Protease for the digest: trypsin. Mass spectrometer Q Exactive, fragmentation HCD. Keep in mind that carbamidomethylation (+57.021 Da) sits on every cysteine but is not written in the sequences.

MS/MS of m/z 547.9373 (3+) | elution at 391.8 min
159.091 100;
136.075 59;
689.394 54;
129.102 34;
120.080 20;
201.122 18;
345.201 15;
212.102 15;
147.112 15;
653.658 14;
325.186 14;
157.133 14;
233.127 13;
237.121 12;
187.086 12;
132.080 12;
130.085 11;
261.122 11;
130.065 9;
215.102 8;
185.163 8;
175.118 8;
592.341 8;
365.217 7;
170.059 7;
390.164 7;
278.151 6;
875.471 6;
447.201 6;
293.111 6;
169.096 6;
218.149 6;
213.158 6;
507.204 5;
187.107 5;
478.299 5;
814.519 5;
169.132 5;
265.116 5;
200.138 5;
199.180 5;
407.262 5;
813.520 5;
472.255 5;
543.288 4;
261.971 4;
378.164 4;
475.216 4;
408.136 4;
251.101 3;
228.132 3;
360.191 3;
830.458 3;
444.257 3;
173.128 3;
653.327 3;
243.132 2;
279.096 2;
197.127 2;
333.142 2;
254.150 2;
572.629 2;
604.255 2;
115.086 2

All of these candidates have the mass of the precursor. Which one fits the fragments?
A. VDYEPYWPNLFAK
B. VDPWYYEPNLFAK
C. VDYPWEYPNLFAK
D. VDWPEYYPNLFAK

Answer: A
Ion matches (b and y): 12 for A, 8 for B, 10 for C and 8 for D.

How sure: confident, 99%
Marked peaks:
- 159.091: immonium W
- 136.075: immonium Y
- 689.394: y6
- 129.102: y1-H2O
- 120.080: immonium F
- 201.122: y2-NH3
- 345.201: y6 2+
- 212.102: int PN
- 147.112: y1
- 325.186: int PNL
- 233.127: int PY-CO
- 130.085: y1-NH3
- 261.122: int PY
- 215.102: b2
- 592.341: y5
- 365.217: y3
- 390.164: int YEP
- 875.471: y7
- 447.201: int PYW
- 293.111: int YE
- 218.149: y2
- 507.204: b4
- 187.107: a2
- 478.299: y4
- 265.116: int YE-CO
- 200.138: y2-H2O
- 472.255: int PNLF
- 543.288: int PNLFA
- 378.164: b3
- 408.136: int DYE
- 251.101: int DY-CO
- 228.132: int NL
- 279.096: int DY
- 604.255: b5